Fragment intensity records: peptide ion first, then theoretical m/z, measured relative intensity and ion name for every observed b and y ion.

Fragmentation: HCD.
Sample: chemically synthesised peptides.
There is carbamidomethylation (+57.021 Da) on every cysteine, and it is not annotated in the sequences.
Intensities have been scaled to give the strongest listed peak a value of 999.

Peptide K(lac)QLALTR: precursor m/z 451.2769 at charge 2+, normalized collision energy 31
> 175.12: 221 y1
> 257.16: 5 b4^2
> 276.17: 106 y2
> 329.18: 351 b2
> 389.25: 121 y3
> 442.27: 130 b3
> 460.29: 362 y4
> 513.30: 21 b4
> 573.37: 999 y5
> 626.39: 7 b5
> 701.43: 361 y6
> 727.43: 1 b6

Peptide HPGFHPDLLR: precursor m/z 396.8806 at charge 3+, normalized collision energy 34
> 175.12: 479 y1
> 235.12: 218 b2
> 288.20: 108 y2
> 292.14: 30 b3
> 307.19: 91 y5^2
> 375.72: 77 y6^2
> 401.29: 550 y3
> 439.21: 160 b4
> 516.31: 507 y4
> 526.29: 47 y9^2
> 576.27: 33 b5
> 613.37: 999 y5
> 750.43: 111 y6
> 954.52: 69 y8

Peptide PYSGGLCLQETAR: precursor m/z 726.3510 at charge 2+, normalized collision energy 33
> 175.12: 142 y1
> 246.16: 27 y2
> 261.12: 236 b2
> 347.20: 76 y3
> 348.16: 81 b3
> 405.18: 28 b4
> 476.25: 84 y4
> 575.28: 66 b6
> 604.30: 125 y5
> 717.39: 108 y6
> 877.42: 300 y7
> 990.50: 86 y8
> 1047.53: 176 y9
> 1104.55: 338 y10
> 1191.58: 999 y11
> 1354.64: 321 y12

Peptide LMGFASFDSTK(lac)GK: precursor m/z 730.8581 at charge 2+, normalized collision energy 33
> 147.11: 161 y1
> 204.13: 164 y2
> 245.13: 521 b2
> 302.15: 513 b3
> 404.25: 418 y3
> 505.30: 219 y4
> 592.33: 494 y5
> 707.36: 422 y6
> 854.43: 423 y7
> 941.46: 994 y8
> 1012.49: 887 y9
> 1159.56: 169 y10
> 1216.58: 999 y11
> 1347.62: 135 y12

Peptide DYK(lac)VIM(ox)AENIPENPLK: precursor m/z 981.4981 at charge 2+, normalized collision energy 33
> 147.11: 110 y1
> 260.20: 82 y2
> 357.25: 377 y3
> 471.29: 183 y4
> 697.39: 999 y6
> 810.47: 45 y7
> 924.51: 92 y8
> 1053.56: 147 y9
> 1124.59: 171 y10

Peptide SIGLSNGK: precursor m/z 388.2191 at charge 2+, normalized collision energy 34
> 147.11: 999 y1
> 201.12: 118 b2
> 204.13: 377 y2
> 258.14: 176 b3
> 318.18: 167 y3
> 371.23: 197 b4
> 518.29: 61 y5